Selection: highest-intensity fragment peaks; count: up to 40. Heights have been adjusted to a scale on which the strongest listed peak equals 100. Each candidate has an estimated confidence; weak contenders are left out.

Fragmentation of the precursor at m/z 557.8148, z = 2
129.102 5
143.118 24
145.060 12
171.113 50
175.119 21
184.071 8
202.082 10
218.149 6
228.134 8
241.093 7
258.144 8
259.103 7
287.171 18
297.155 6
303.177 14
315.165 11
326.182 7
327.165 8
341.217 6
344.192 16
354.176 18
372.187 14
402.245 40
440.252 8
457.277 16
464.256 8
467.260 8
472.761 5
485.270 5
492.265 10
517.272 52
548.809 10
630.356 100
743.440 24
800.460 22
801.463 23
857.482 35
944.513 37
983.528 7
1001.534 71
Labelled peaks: y1 +R at 175.119, y2 +Q at 303.177, y3 +V at 402.245, y4 +D at 517.272, y5 +L at 630.356, y6 +I at 743.440, y7 +G at 800.460, y8 +G at 857.482, y9 +S at 944.513, y9++ at 472.761, y10 +G at 1001.534, b2 +IG at 171.113, b3 +S at 258.144, b4 +G at 315.165, b5 +G at 372.187, b6 +I at 485.270, y10-H2O at 983.528, y10-H2O++ at 492.265, b4-H2O at 297.155, b5-H2O at 354.176, b6-H2O at 467.260, a2 at 143.118, a4 at 287.171, a5 at 344.192, a6 at 457.277, p-H2O++ at 548.809, internal-GS at 145.060, internal-GSG-H2O at 184.071, internal-GSG at 202.082, internal-VQ at 228.134, internal-GSGG at 259.103, internal-GGIL at 341.217
Rank 1: IGSGGILDVQR
Estimated confidence: almost certain
PTMs: none
Elemental formula: C47H83N15O16
Calculated mass: 1113.6142 Da
Error: +0.7 ppm
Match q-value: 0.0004
Protein: Protein-methionine-sulfoxide reductase catalytic subunit MsrP (msrP, Q8XB74)
Residues: 298-308
Protein's organism: Escherichia coli
Neutral mass: 1113.615 Da
Specificity: one end was not made by the enzyme

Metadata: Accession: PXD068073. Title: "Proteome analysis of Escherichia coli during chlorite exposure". This one is from Escherichia coli. Digest: trypsin. Source instrument: Orbitrap Astral.